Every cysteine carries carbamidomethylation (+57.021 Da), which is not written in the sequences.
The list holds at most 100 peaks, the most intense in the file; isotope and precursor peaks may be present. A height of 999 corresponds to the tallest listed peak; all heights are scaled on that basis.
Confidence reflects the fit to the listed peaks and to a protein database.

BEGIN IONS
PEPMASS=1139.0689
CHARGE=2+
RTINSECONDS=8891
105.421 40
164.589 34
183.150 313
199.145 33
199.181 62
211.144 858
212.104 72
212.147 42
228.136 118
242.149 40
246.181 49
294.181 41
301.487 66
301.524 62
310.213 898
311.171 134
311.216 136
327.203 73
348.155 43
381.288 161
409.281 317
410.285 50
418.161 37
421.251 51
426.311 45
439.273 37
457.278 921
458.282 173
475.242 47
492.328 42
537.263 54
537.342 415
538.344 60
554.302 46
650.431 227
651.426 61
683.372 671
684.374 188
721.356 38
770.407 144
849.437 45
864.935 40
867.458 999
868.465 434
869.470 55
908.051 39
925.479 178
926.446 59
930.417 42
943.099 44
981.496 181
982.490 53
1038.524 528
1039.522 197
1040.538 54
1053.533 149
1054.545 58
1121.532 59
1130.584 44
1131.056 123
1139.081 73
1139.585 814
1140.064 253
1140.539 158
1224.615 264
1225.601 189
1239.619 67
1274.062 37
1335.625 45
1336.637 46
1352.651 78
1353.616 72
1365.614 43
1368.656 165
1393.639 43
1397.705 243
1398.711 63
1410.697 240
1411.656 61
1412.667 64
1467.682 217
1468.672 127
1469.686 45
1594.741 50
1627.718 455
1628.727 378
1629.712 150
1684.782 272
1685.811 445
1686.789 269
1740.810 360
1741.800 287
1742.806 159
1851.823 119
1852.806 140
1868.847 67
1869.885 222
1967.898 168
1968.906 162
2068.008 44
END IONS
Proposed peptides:
* PLVVQLCDQWGNPSPEPNVK	0.99
Elemental formula: C101H157N27O31S | Theoretical neutral mass: 2276.1260 Da | Precursor mass error: -1.2 ppm | Explained intensity: 71% | Cleavages seen: 15 of 19 | Residues whose order the peaks leave open: P1-L2, P15-E16, P17-N18, V19-K20
Interpreted peaks: 867.458 y8, 457.278 y4, 310.213 b3, 211.144 b2, 683.372 y6, 1038.524 y10, 1627.718 y14, 868.465 y8 M+1, 537.342 b5, 1628.727 y14 M+1, 1740.810 y15, 409.281 b4, 183.150 a2, 1741.800 y15 M+1, 1224.615 y11, 1410.697 b12, 650.431 b6, 1467.682 y13, 1039.522 y10 M+1, 684.374 y6 M+1, 981.496 y9, 925.479 b8, 458.282 y4 M+1, 1967.898 y17, 1968.906 y17 M+1, 381.288 a4, 1742.806 y15 M+2, 1053.533 b9, 770.407 y7, 311.216 b3 M+1, 311.171 internal PNV, 1468.672 y13 M+1, 1851.823 y16-NH3, 228.136 internal VQ, 1352.651 y12, 327.203 internal VVQ, 212.104 internal NP, 1239.619 b10, 1868.847 y16, 538.344 b5 M+1, 1054.545 b9 M+1, 869.470 y8 M+2, 537.263 internal PEPNV, 1594.741 b14, 410.285 b4 M+1, 246.181 y2, 1336.637 y12-NH3 M+1, 1469.686 y13 M+2, 1335.625 y12-NH3, 849.437 y8-H2O, 1393.639 b12-NH3, 212.147 b2 M+1, 242.149 internal QL, 199.145 internal VV

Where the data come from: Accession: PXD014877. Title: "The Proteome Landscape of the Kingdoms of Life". Proteins were cut into peptides with trypsin. Peptides were fragmented with HCD and the spectra were recorded on Q Exactive.